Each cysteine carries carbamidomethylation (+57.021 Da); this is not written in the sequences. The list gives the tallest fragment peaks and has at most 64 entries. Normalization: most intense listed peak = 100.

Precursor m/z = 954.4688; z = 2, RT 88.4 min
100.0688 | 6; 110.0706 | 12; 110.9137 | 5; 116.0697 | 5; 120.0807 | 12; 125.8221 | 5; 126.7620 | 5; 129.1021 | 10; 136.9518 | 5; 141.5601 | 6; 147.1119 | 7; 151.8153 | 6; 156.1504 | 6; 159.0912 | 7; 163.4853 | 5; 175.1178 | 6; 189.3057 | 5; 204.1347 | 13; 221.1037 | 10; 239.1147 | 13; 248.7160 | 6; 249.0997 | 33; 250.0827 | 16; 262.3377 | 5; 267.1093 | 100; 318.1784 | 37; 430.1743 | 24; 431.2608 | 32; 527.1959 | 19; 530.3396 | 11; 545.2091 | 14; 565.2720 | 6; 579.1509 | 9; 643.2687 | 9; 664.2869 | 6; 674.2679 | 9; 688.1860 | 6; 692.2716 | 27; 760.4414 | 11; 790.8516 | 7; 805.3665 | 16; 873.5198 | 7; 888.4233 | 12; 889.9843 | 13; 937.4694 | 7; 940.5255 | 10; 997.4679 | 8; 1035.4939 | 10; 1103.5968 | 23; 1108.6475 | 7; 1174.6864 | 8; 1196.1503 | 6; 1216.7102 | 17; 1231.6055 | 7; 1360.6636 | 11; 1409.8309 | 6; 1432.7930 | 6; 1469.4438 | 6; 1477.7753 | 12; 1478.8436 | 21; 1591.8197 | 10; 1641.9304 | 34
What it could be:
  EHYDFLTELTEVLNGK, 99%
PTMs: none; Chemical formula: C86H130N20O29; Calculated mass: 1906.9313 Da; Precursor error: -4.3 ppm; From protein: Metalloreductase STEAP4 (STEAP4, Q687X5); Protein's organism: Homo sapiens; Stretches of unproven order: E1-H2, T7-E8, L9-E11
Labelled peaks:
imm. H 110.0706
imm. F 120.0807
y1-H2O 129.1021
y1 147.1119
y2 204.1347
a2 239.1147
b2-H2O 249.0997
b2 267.1093
y3 318.1784
b3 430.1743
y4 431.2608
b4-H2O 527.1959
y5 530.3396
b4 545.2091
b5-H2O 674.2679
b5 692.2716
b6 805.3665
y8 873.5198
y10 1103.5968

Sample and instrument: The material is from Homo sapiens. Protease used: trypsin. The fragmentation method was HCD.